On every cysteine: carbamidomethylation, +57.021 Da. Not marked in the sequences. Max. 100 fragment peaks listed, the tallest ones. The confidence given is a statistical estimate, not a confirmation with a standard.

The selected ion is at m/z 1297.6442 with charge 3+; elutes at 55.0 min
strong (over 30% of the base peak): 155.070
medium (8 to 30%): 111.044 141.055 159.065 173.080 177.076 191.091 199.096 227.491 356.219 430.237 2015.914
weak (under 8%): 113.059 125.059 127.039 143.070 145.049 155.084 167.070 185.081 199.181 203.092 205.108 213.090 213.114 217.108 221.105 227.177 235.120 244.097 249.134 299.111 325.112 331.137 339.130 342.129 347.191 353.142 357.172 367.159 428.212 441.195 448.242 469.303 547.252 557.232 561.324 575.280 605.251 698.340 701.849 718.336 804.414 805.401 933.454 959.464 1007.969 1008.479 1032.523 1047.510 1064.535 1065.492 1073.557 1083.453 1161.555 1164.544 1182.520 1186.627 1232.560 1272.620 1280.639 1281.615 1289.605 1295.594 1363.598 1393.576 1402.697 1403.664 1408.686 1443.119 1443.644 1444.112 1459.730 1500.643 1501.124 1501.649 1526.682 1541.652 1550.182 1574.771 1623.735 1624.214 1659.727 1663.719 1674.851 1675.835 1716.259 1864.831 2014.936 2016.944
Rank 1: ILEIPYTGGELSM[Oxidation]MVLLPDEVDGLQEVEDQLTAEK
Assignment confidence: possible, 55%
Other candidates: ILEIPYTGGELSMM[Oxidation]VLLPDEVDGLQEVEDQLTAEK, possible, 45%
Fragment annotation under the best match: y3 = 347.191, y4 = 448.242, y5 = 561.324, y7 = 804.414, y8 = 933.454, y9 = 1032.523, y10 = 1161.555, y11 = 1289.605, y12 = 1402.697, y12++ = 701.849, y13 = 1459.730, y14 = 1574.771, y17++ = 959.464, y18 = 2014.936, y18++ = 1007.969, y19++ = 1064.535, b2 = 227.177, b3 = 356.219, b4 = 469.303, b10 = 1073.557, b11 = 1186.627, y4-H2O = 430.237, y11-NH3 = 1272.620, a2 = 199.181, y18++ M+1 = 1008.479

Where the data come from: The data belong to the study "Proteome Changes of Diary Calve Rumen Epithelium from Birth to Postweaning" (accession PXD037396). organism=Bos taurus. Sample conditions: strain: Holstein; material: rumen epithelium. Digestion protease: trypsin. Note that the data were acquired on Q Exactive HF with HCD fragmentation.